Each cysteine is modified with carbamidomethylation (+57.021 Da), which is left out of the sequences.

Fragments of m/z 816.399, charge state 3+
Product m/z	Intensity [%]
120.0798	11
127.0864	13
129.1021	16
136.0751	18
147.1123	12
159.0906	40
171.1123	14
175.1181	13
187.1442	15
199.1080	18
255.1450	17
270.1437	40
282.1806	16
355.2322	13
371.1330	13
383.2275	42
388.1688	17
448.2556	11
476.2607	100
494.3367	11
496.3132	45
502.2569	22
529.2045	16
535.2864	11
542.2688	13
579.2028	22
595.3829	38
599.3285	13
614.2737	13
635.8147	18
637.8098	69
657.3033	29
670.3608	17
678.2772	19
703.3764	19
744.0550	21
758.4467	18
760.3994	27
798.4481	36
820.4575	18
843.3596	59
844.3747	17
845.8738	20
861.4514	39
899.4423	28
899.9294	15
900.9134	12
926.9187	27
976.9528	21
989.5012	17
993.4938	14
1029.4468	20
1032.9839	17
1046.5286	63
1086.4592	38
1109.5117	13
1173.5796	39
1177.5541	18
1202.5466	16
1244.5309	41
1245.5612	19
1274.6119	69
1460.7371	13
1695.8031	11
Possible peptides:
#1 TPALIVYGDQDPMGQTSFEHLK (99%)
PTMs: none
Molecular formula: C109H167N27O35S
Explained intensity: 44%
Bond coverage: 13 of 21
Organism: Homo sapiens
Precursor neutral mass: 2446.175 Da
Ions assigned:
* 147.1123 = y1
* 760.3994 = y6
* 861.4514 = y7
* 989.5012 = y8
* 1046.5286 = y9
* 1177.5541 = y10
* 1274.6119 = y11
* 637.8098 = y11²⁺
* 926.9187 = y16²⁺
* 1032.9839 = y18²⁺
* 199.1080 = b2
* 270.1437 = b3
* 383.2275 = b4
* 496.3132 = b5
* 595.3829 = b6
* 758.4467 = b7
* 1173.5796 = b11
* 129.1021 = y1-H2O
* 171.1123 = a2
* 355.2322 = a4
* 282.1806 = int(PAL)
* 494.3367 = int(PALIV)
* 120.0798 = immonium F
* 136.0751 = immonium Y

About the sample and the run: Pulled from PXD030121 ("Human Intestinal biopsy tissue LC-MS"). The sample comes from Homo sapiens. Sample details: material: colon biopsy tissue; clinical group: severe ulcerative colitis; treatment: none (no infliximab history). Digested with trypsin. Fragmentation: HCD; instrument: Orbitrap Exploris 480.